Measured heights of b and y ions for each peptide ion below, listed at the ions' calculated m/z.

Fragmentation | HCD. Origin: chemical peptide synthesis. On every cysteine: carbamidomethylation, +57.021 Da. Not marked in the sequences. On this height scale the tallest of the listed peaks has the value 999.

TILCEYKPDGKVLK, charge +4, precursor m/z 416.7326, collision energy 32
1176.662 | 10 y_10
1047.620 | 90 y_9
884.556 | 110 y_8
756.461 | 999 y_7
725.392 | 80 y_12++
668.850 | 849 y_11++
659.409 | 100 y_6
588.835 | 160 y_10++
544.382 | 210 y_5
524.313 | 100 y_9++
487.360 | 10 y_4
483.931 | 50 y_12+++
446.236 | 90 y_11+++
442.782 | 130 y_8++
378.734 | 140 y_7++
359.265 | 210 y_3
272.694 | 290 y_5++
260.197 | 320 y_2
215.139 | 260 b_2
147.113 | 390 y_1

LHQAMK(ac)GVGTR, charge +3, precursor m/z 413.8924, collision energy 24
808.413 | 160 b_7
751.392 | 80 b_6
659.383 | 170 y_6
581.286 | 240 b_5
489.278 | 999 y_5
454.245 | 20 b_8++
450.246 | 220 b_4
432.257 | 180 y_4
404.710 | 60 b_7++
395.716 | 30 y_7++
379.209 | 100 b_3
376.200 | 60 b_6++
333.188 | 569 y_3
330.195 | 100 y_6++
276.167 | 30 y_2
251.150 | 100 b_2
216.632 | 30 y_4++
175.119 | 40 y_1

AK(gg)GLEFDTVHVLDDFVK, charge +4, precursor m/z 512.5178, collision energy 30
1071.583 | 30 y_9
972.515 | 310 y_8
867.441 | 100 y_15++
838.930 | 10 y_14++
835.456 | 300 y_7
782.388 | 350 y_13++
736.388 | 320 y_6
717.867 | 909 y_12++
659.342 | 40 y_16+++
644.333 | 999 y_11++
623.304 | 130 y_5
613.330 | 410 b_5
586.819 | 370 y_10++
552.274 | 120 b_14+++
536.295 | 160 y_9++
508.277 | 170 y_4
486.761 | 539 y_8++
484.288 | 290 b_4
478.914 | 90 y_12+++
393.250 | 150 y_3
371.204 | 190 b_3
314.182 | 110 b_2
307.169 | 70 b_5++
246.181 | 100 y_2
242.648 | 20 b_4++
186.106 | 10 b_3++
157.595 | 10 b_2++
147.113 | 250 y_1